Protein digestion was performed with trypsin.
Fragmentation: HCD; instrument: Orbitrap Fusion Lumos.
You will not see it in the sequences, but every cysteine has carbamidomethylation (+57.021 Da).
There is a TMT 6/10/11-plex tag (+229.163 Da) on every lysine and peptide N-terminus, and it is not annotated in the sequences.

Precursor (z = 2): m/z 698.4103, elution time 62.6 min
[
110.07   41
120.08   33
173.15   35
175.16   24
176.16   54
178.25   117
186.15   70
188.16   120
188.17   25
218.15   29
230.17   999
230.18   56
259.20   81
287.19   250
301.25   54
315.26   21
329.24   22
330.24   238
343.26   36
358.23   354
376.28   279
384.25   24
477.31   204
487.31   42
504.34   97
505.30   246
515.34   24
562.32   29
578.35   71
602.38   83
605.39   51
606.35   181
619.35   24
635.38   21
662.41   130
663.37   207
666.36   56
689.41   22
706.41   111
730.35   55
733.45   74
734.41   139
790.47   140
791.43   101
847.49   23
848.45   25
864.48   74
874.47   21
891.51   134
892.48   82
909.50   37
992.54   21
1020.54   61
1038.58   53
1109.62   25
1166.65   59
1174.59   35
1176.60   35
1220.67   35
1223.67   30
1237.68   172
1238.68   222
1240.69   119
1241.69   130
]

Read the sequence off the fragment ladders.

Precursor m/z = 698.4103, charge = 2+, neutral mass = 1394.806 Da.

For the y series, read from the C-terminus and start from water plus a proton (19.018):
y1 376.28: +357.26 = K(+229.16)
y2 504.34: +128.06 = Q
y3 605.39: +101.05 = T
y4 662.41: +57.02 = G
y5 733.45: +71.04 = A
y6 790.47: +57.02 = G
y7 891.51: +101.04 = T
y8 1038.58: +147.07 = F
y9 1109.62: +71.04 = A
Mass difference, last y ion to MH+: 286.19 = G with the terminal +229.16

From a start of one proton (1.007), the b ions read from the N-terminal end:
b1 287.19: +286.18 = G with the terminal +229.16
b2 358.23: +71.04 = A
b3 505.30: +147.07 = F
b4 606.35: +101.05 = T
b5 663.37: +57.02 = G
b6 734.41: +71.04 = A
b7 791.43: +57.02 = G
b8 892.48: +101.05 = T
b9 1020.54: +128.06 = Q
What remains between the final b ion and the whole peptide (MH+, less water)? 357.26 = K(+229.16)

Result: GAFTGAGTQK, 1394.792 Da (calculated).

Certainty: 0.99
What each peak is: 376.28 y1, 504.34 y2, 605.39 y3, 662.41 y4, 733.45 y5, 790.47 y6, 891.51 y7, 1038.58 y8, 1109.62 y9, 287.19 b1, 358.23 b2, 505.30 b3, 606.35 b4, 663.37 b5, 734.41 b6, 791.43 b7, 892.48 b8, 1020.54 b9, 487.31 y2-NH3, 874.47 b8-H2O, 259.20 a1, 330.24 a2, 477.31 a3, 578.35 a4, 635.38 a5, 706.41 a6, 864.48 a8, 992.54 a9, 689.41 precursor-H2O²⁺, 120.08 imm F, 230.17 whole tag